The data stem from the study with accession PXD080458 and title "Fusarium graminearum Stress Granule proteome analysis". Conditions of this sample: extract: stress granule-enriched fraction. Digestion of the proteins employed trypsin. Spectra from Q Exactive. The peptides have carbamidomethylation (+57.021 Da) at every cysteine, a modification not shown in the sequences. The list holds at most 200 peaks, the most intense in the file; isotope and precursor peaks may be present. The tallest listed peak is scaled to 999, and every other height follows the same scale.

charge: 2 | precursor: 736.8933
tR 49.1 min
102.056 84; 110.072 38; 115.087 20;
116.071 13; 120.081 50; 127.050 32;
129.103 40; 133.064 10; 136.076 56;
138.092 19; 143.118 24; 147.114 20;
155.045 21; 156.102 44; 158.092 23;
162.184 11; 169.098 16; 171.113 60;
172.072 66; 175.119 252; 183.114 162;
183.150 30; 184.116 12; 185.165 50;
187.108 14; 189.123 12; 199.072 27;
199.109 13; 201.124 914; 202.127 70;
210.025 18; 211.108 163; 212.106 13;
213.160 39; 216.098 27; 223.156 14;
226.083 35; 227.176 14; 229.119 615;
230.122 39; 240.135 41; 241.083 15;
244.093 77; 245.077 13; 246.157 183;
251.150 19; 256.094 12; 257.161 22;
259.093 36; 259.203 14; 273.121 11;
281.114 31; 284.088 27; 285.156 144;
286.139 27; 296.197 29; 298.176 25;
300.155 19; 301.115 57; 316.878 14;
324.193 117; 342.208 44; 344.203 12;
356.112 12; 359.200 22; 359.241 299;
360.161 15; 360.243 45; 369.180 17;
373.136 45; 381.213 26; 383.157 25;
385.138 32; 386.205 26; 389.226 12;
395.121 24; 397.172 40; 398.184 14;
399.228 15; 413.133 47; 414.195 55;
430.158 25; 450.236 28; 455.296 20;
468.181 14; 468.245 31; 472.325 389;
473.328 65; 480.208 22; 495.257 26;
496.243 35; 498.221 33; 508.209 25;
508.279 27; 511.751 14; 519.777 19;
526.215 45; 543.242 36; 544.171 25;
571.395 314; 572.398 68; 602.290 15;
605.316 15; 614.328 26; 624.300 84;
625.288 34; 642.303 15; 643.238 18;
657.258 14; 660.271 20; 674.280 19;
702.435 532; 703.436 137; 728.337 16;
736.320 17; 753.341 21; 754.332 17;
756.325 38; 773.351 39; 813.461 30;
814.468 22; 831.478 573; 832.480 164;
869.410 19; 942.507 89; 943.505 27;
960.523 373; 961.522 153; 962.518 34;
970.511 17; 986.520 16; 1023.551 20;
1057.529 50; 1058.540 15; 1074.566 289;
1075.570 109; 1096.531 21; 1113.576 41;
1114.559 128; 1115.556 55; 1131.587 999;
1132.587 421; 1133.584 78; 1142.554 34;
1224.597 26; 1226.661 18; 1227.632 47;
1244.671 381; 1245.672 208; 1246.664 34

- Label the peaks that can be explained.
  y1 +R 175.119
y2 +A 246.157
y3 +L 359.241
y4 +I 472.325
y5 +V 571.395
y6 +M 702.435
y7 +E 831.478
y8 +E 960.523
y9 +N 1074.566
y10 +G 1131.587
y11 +L 1244.671
b2 +EV 229.119
b4 +LG 399.228
b11 1227.632
y1-NH3 158.092
y4-NH3 455.296
y7-H2O 813.461
y8-H2O 942.507
y9-NH3 1057.529
y10-H2O 1113.576
y11-H2O 1226.661
y11-NH3++ 614.328
b2-H2O 211.108
b3-H2O 324.193
b4-H2O 381.213
b5-H2O 495.257
b5-NH3 496.243
b6-H2O 624.300
b6-NH3 625.288
b7-H2O 753.341
b7-NH3 754.332
b10-H2O 1096.531
a1 102.056
a2 201.124
internal LG-CO 143.118
internal LG 171.113
internal GN 172.072
internal VL-CO 185.165
internal VL 213.160
internal NE-CO 216.098
internal NE-H2O 226.083
internal IL 227.176
internal EE-H2O 241.083
internal NE 244.093
internal EE 259.093
internal LGN 285.156
internal GNE 301.115
internal MVI 344.203
internal EMV 360.161
internal NEE 373.136
internal GNEE 430.158
a2 13C 202.127
b2 13C 230.122
y3 13C 360.243
y4 13C 473.328
y5 13C 572.398
y6 13C 703.436
y7-H2O 13C 814.468
y7 13C 832.480
y8-H2O 13C 943.505
y8 13C 961.522
y8 13C2 962.518
y9-NH3 13C 1058.540
y9 13C 1075.570
y10 13C 1132.587
y10 13C2 1133.584
y11 13C 1245.672
y11 13C2 1246.664

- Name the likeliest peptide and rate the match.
  EVLGNEEMVILAR [99%]

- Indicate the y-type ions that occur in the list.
  y1, y2, y3, y4, y5, y6, y7, y8, y9, y10 and y11.

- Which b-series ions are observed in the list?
  b2, b4 and b11.

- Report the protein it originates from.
  18S rRNA biogenesis protein RCL1 (FUG_LOCUS257776, A0A2H3GC74, Gibberella zeae), residues 353 to 365.

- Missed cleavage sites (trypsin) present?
  Zero missed sites.